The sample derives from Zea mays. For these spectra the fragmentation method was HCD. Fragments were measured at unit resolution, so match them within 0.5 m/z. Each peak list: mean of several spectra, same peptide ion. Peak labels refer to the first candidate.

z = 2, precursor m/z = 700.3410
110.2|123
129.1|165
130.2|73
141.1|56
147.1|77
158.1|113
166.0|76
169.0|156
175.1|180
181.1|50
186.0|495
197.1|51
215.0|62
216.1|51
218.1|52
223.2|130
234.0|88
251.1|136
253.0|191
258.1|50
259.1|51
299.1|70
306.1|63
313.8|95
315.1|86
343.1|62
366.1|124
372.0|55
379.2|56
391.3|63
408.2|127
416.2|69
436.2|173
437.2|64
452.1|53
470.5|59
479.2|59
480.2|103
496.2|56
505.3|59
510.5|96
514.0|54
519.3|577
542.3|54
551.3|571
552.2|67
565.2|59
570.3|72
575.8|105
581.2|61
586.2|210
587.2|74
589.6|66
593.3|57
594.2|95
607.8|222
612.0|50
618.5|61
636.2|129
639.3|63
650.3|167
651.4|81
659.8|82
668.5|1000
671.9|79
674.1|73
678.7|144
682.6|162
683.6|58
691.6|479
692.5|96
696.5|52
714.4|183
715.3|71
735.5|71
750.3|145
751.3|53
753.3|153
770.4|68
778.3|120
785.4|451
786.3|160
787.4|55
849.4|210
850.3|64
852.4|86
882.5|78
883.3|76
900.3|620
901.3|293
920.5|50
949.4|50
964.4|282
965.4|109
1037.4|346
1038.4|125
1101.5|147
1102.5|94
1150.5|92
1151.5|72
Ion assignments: Imm-H = 110.2, a2 or y1-NH3 = 158.1, b2-NH3 = 169.0, y1 = 175.1, b2 = 186.0, b3 = 299.1, y3 = 379.2, a4 = 408.2, b4 = 436.2, b4 isotope = 437.2, y4 = 480.2, b5 or y10^2+ = 551.3, y5 = 593.3, y11^2+ = 607.8, y6 = 650.3, y6 isotope = 651.4, y12^2+ = 671.9, prec-H2O^2+ = 691.6, b7 = 750.3, b7 isotope = 751.3, y7 = 778.3, y8 = 849.4, y8 isotope = 850.3, b9 = 920.5, y9 = 964.4, y9 isotope = 965.4, y10 = 1101.5, y10 isotope = 1102.5
Best candidate: GQLHDAQGITGM[+15.9949]R (confident)
Formula: C56H94N20O20S
Theoretical neutral mass: 1398.6674 Da
Explained intensity: 34%
Backbone bonds with an ion: 11 of 12
Residues the ladder does not order: G11-M12